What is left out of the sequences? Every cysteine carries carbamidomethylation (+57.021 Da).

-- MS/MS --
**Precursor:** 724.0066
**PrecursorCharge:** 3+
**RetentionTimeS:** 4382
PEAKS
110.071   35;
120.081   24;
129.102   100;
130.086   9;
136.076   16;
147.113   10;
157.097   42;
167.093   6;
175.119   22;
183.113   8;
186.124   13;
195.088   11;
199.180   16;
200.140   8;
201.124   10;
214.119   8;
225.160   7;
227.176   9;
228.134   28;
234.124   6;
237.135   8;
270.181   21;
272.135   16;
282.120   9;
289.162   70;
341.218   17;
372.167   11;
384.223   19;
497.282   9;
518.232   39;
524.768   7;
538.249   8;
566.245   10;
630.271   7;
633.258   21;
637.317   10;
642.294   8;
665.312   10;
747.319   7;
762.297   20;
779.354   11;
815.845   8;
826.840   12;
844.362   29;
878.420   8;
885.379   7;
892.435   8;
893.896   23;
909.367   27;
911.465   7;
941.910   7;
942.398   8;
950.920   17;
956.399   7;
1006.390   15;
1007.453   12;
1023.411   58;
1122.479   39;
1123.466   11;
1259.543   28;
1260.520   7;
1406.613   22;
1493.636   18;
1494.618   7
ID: (carb)-IINVGHSFHVNFEDNDNR, probability 0.99
Modifications: carbamylation on the N-terminus
Molecular formula: C93H136N30O31
Calculated monoisotopic mass: 2168.9988 Da
Backbone bonds with an ion: 16 of 17
Protein's organism: Homo sapiens
Observed mass: 2168.998 Da
Explained peaks:
mz,ion
110.07,imm(H)
120.08,imm(F)
129.10,a1
157.10,b1
167.09,internal GH-CO
175.12,y1
186.12,internal NV-CO
195.09,internal GH
200.14,internal IN-CO
214.12,internal NV
228.13,internal IN
237.14,internal HV
270.18,b2
272.14,y2-NH3
282.12,internal GHS
289.16,y2
372.17,internal HSF
384.22,b3
518.23,y4
524.77,b9++
630.27,y10++
633.26,y5
747.32,y12++
762.30,y6
815.85,y13++
844.36,y14++
885.38,y15-NH3++
893.90,y15++
909.37,y7
911.47,b8
941.91,y16-H2O++
942.40,y16-NH3++
950.92,y16++
1006.39,y8-NH3
1007.45,y17++
1023.41,y8
1122.48,y9
1259.54,y10
1406.61,y11
1493.64,y12

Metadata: This one is from Homo sapiens. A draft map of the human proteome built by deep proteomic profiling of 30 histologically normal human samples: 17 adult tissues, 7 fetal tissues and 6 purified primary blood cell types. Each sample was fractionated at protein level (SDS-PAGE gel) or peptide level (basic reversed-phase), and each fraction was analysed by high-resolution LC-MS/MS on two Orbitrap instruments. Recorded for this sample: clinical group: histologically normal; time: adult; material: kidney; extract: SDS-PAGE gel protein fractionation; method: gel fractionation, LTQ Orbitrap Elite; fraction: 26. Fragmentation mode: HCD.